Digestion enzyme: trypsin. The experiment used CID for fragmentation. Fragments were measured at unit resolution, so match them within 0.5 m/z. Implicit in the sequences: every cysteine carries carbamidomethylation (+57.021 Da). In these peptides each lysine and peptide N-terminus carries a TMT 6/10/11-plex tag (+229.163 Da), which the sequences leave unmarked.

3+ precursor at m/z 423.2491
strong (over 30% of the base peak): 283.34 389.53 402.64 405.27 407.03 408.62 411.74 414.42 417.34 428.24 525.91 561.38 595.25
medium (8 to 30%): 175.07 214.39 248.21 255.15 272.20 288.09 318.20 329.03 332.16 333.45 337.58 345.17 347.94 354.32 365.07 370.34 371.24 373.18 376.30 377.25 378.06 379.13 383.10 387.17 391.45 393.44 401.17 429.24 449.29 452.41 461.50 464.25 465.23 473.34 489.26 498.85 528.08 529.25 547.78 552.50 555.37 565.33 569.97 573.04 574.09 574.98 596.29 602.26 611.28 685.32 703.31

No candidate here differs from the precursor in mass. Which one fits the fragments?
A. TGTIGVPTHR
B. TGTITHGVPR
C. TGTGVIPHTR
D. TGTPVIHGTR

Selected: B, TGTITHGVPR. Per candidate, the matched b and y ions number 6 for A, 14 for B, 4 for C and 5 for D.

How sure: very high, 99%
Fragment annotation:
prec-H2O+++: 417.34
b6-H2O++: 411.74
y5++: 283.34
y4+: 428.24
b5+: 703.31
y5+: 565.33
b4+: 602.26
b3+: 489.26
b7++: 449.29
y3+: 371.24
y2+: 272.20
y4+ iso1: 429.24
y1+: 175.07
b8++: 498.85